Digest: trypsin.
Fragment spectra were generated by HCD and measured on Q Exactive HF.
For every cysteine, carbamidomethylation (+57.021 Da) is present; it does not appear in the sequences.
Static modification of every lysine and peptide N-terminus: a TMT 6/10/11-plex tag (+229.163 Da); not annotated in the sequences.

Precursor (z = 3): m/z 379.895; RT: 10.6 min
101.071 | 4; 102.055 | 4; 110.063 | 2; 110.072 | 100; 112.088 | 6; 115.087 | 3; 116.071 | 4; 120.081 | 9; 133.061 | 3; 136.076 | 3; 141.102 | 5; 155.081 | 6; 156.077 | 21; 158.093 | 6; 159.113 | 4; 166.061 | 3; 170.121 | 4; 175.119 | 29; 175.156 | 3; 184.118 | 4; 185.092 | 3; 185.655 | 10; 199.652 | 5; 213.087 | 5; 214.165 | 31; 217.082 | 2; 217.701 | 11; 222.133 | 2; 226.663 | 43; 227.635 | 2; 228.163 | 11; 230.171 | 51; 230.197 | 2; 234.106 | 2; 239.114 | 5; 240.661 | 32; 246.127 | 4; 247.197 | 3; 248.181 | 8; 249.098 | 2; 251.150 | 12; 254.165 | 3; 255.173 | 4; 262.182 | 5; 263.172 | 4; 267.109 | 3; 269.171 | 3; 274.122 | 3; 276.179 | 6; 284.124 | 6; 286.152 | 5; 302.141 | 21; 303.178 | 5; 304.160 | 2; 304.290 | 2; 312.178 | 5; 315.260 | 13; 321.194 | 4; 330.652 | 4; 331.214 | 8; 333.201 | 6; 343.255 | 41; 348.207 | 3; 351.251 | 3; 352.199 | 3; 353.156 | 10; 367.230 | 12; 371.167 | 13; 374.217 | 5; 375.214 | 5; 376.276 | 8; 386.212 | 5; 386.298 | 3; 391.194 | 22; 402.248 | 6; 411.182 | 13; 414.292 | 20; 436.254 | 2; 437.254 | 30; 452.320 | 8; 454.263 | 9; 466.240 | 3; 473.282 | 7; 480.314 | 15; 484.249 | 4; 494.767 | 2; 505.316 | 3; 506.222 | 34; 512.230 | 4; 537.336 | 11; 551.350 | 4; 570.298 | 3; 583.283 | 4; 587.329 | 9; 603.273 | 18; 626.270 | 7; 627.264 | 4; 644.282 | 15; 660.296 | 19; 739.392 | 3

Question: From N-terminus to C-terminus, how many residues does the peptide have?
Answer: Residues: 8.

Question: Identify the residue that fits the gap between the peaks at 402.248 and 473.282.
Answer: gap=71.034; residue=alanine (A); residue mass=71.037

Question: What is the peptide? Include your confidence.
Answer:
1) LAHNAVQR (0.99)

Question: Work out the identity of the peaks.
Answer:
immonium Q: 101.07
immonium H: 110.07
immonium R-NH3: 112.09
y1-NH3: 158.09
y1: 175.12
intact tag: 230.17
b3++: 276.18
y2-NH3: 286.15
y2: 303.18
a1: 315.26
b4++: 333.20
b1: 343.26
precursor-NH3+++: 374.22
a2: 386.30
y3: 402.25
b2: 414.29
y4: 473.28
b3: 551.35
y5-NH3: 570.30
y5: 587.33

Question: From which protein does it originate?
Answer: Dual E2 ubiquitin-conjugating enzyme/E3 ubiquitin-protein ligase BIRC6 (Birc6, A0A0G2JZ53), residues 2067 to 2074.

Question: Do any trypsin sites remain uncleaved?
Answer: Missed cleavages: none.

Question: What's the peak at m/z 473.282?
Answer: It is y4 at m/z 473.282: the last 4 residues (AVQR), charge 1+.

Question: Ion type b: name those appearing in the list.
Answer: b1, b2, b3 and b4.